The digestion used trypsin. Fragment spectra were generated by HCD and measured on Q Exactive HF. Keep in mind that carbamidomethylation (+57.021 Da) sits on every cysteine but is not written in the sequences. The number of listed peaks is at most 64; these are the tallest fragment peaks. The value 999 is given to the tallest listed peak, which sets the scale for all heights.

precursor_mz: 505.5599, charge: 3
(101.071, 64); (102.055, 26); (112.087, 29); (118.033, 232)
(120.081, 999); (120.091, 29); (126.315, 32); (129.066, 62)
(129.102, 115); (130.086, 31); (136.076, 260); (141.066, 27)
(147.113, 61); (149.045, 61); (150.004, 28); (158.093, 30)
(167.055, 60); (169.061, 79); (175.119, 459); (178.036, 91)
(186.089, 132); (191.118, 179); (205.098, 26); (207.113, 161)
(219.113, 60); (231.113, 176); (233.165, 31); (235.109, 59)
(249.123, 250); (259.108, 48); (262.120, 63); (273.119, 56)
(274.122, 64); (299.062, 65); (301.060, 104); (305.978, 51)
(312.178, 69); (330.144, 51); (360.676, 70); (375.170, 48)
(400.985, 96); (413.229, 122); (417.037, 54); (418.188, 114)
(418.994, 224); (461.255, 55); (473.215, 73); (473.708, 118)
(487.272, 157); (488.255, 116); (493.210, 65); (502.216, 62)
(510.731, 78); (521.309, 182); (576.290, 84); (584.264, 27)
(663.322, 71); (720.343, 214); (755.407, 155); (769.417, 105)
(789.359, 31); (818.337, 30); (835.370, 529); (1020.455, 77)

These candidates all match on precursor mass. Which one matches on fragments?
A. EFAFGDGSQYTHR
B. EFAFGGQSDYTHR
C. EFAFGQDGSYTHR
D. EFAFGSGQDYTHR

C fits best.

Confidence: 0.99
Fragment ions: 175.119 y1 +R | 312.178 y2 +H | 413.229 y3 +T | 576.290 y4 +Y | 663.322 y5 +S | 720.343 y6 +G | 360.676 y6^2 | 835.370 y7 +D | 418.188 y7^2 | 1020.455 y9 +GQ | 510.731 y9^2 | 584.264 y10^2 +F | 158.093 y1-17 | 818.337 y7-17 | 473.215 y8-18^2 | 473.708 y8-17^2 | 502.216 y9-17^2 | 259.108 b2-18 | 330.144 b3-18 | 102.055 a1 | 249.123 a2 | 186.089 internal-GQ | 191.118 internal-FA-28 | 205.098 internal-FG | 219.113 internal-FA | 101.071 imm. Q | 112.087 imm. R-17 | 120.081 imm. F | 136.076 imm. Y